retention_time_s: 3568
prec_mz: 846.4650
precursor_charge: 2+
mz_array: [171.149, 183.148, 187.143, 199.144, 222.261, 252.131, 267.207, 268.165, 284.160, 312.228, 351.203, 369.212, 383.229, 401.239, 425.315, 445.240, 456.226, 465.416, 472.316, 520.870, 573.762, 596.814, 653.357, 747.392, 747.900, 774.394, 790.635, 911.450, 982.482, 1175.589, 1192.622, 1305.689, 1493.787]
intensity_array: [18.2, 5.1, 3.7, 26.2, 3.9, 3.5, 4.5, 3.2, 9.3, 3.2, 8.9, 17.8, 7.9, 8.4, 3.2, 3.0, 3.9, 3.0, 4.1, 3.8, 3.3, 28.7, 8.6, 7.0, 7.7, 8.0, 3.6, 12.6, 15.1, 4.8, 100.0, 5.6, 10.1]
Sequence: VVSTLPIAHQD[+57.0215]WLR
Probability correct: 0.35
Neutral mass: 1690.915 Da
Assignments: y9 at 1192.622, y9 2+ at 596.814, b2 at 199.144, a2 at 171.149, b4-H2O at 369.212, y7 at 982.482, y6 at 911.450, y12 at 1493.787, y10 2+ at 653.357, int VSTL at 401.239, y5 at 774.394, y12 2+ iso1 at 747.900, y12 2+ at 747.392, y9-NH3 at 1175.589, b3-H2O at 268.165

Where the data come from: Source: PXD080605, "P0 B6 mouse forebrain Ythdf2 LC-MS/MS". Experimental condition: organism: Mus musculus; strain: C57BL/6; material: forebrain; time: postnatal day 0; genotype: wild type; treatment: IgG control pull-down; extract: co-immunoprecipitation, in-gel digest. Proteins were cut into peptides with trypsin. MS instrument: Q Exactive Plus | fragmentation: HCD.